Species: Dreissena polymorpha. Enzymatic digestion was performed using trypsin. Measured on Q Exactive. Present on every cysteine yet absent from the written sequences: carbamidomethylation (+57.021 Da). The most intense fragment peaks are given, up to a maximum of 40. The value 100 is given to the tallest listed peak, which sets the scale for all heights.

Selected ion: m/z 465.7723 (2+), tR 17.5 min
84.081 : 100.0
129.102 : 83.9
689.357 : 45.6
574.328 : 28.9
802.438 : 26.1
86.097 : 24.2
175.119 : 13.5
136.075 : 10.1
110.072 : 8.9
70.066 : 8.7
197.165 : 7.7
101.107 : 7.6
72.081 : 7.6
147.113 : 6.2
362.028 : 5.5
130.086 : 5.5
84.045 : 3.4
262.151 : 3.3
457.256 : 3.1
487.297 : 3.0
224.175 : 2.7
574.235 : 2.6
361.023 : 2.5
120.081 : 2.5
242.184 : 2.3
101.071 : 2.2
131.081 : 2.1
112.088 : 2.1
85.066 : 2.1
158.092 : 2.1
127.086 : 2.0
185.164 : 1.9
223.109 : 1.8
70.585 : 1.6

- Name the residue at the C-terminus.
  It is arginine (R).

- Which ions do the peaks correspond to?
  175.119 = y1+ +R | 487.297 = y4+ +AQI | 574.328 = y5+ +S | 689.357 = y6+ +D | 802.438 = y7+ +L | 242.184 = b2+ +KL | 158.092 = y1-NH3+ | 224.175 = b2-H2O+ | 101.107 = a1+ | 457.256 = precursor-NH3++ | 84.045 = immonium Q-NH3 | 84.081 = immonium K-NH3 | 86.097 = immonium L/I | 101.071 = immonium Q | 112.088 = immonium R-NH3

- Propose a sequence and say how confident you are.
  KLDSAQIR
Certainty: 0.99

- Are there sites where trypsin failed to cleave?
  Missed sites: 1, after K1.

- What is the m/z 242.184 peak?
  What appears at m/z 242.184 is b2+, namely the first 2 residues (KL), charge 1+.